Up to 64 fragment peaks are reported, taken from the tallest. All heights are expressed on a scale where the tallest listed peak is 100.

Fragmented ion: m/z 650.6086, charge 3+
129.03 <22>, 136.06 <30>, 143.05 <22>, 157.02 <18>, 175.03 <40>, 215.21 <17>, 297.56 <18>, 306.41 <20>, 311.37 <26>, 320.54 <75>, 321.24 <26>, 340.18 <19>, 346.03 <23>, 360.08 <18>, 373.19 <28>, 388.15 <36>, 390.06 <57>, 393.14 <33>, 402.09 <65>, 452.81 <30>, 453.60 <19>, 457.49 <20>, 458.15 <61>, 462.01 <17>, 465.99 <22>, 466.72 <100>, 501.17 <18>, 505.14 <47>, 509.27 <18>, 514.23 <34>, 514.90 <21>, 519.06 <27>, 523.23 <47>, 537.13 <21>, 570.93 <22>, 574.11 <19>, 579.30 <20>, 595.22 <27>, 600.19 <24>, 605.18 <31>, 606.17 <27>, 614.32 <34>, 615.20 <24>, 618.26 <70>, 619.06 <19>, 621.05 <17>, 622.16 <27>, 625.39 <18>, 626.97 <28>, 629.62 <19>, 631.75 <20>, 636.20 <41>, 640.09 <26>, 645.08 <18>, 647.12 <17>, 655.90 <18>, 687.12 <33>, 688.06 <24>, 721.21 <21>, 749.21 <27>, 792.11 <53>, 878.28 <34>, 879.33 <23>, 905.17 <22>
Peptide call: unassigned

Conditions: Sample source (organism): Mus musculus. Tandem mass spectra were obtained on Orbitrap Fusion Lumos. Expect fragment mass errors of up to 0.5 m/z.